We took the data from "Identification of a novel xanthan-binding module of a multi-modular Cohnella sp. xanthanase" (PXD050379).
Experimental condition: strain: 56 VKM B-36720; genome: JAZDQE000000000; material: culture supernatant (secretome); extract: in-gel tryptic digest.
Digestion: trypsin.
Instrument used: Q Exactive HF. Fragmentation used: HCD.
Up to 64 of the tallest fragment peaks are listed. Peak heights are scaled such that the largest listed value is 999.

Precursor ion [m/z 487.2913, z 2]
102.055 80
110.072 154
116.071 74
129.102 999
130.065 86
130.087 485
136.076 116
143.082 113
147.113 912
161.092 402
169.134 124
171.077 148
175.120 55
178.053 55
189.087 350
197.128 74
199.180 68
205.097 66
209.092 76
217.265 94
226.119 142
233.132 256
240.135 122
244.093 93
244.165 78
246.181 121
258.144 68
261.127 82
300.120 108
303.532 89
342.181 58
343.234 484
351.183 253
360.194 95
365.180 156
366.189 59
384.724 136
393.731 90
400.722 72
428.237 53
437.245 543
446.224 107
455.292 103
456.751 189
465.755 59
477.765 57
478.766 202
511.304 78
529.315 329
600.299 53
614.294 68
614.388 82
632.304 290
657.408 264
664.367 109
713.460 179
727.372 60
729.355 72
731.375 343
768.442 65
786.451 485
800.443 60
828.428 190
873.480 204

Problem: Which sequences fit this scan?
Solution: M[Oxidation]IVIEKPK
Est. probability: 0.90

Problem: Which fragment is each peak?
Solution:
- 147.113: y1 +K
- 244.165: y2 +P
- 614.388: y5 +IEK
- 713.460: y6 +V
- 261.127: b2 +M[Oxidation]I
- 360.194: b3 +V
- 129.102: y1-H2O
- 130.087: y1-NH3
- 197.128: b2-CH4SO
- 342.181: b3-H2O
- 233.132: a2
- 455.292: parent-CH4SO(2+)
- 102.055: E immonium

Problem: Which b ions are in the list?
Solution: b2 and b3.

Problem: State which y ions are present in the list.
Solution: y1, y2, y5 and y6.

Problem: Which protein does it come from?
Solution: DNA-directed RNA polymerase subunit alpha (rpoA, A0A3D9HUG4, Cohnella phaseoli), residues 1 to 8 (other genes whose proteins hold it: 1).

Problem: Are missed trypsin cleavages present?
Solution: No missed cleavages.